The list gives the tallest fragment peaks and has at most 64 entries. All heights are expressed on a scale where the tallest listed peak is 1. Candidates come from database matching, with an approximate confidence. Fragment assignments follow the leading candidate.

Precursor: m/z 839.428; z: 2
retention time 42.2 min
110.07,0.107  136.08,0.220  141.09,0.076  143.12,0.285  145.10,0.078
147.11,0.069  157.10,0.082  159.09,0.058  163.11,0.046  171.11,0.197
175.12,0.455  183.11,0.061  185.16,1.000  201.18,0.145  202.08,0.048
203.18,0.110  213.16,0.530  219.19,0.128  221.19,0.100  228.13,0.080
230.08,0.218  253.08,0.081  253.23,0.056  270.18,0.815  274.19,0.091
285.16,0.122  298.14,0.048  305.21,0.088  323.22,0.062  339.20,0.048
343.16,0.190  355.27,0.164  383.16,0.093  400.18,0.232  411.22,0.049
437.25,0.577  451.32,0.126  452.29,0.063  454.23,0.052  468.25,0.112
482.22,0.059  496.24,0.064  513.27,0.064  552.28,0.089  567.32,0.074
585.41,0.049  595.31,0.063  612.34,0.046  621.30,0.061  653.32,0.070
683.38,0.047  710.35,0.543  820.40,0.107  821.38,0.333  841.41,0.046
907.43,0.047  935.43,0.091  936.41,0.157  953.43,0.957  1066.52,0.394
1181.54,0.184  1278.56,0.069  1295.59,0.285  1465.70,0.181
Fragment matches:
- y1, 175.12
- y2, 274.19
- y3, 437.25
- y5, 653.32
- y6, 710.35
- y8, 953.43
- y9, 1066.52
- y10, 1181.54
- y11, 1295.59
- y13, 1465.70
- b2, 213.16
- b3, 270.18
- b6, 612.34
- y7-H2O, 820.40
- y7-NH3, 821.38
- y8-H2O, 935.43
- y8-NH3, 936.41
- y11-NH3, 1278.56
- b6-NH3, 595.31
- a2, 185.16
- int(GL-CO), 143.12
- int(VG), 157.10
- int(GL), 171.11
- int(ND-CO), 202.08
- int(LN), 228.13
- int(ND), 230.08
- int(GLN), 285.16
- int(LND), 343.16
- int(GLND), 400.18
- Y immonium, 136.08
First choice: LVGLNDLDQGSEYVR
Match probability: 0.99
Formula: C72H116N20O26
Monoisotopic mass: 1676.8370 Da
Cleavages seen: 11 of 14
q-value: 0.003
Residues the ladder does not order: L1-V2, D8-Q9, S11-E12

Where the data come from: Source species: Penaeus vannamei. Conditions of this sample: material: hepatopancreas; treatment: white spot syndrome virus infection; time: 12 h post infection. Protease for the digest: trypsin. These spectra were measured on Q Exactive HF.